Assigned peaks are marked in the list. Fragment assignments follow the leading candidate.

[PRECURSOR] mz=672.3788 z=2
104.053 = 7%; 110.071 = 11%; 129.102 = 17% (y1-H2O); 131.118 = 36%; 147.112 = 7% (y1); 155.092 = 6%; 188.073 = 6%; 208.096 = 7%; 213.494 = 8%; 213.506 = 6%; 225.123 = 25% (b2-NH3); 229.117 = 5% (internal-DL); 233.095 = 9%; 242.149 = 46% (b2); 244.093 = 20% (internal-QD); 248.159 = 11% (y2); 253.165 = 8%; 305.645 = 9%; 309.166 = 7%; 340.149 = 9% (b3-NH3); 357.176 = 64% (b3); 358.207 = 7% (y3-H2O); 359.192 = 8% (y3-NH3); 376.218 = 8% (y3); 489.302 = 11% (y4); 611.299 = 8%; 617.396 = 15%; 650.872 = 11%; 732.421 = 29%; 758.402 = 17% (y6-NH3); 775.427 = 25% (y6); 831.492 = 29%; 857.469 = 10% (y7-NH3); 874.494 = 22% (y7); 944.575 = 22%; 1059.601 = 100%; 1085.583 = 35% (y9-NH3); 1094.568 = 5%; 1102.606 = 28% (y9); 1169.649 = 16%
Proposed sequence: LQDLVDK(+43.01)LQTK
Estimated confidence: 0.70
Other possibilities: something unlisted, 0.30
Neutral mass: 1342.743 Da

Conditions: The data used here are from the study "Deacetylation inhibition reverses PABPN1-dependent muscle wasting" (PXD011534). The sample analysed here came from Mus musculus. Experimental condition: genotype: PABPN1 knockdown (shRNA); extract: acetyl-lysine peptide enrichment. Peptides were generated by digestion with trypsin. Spectra from Q Exactive.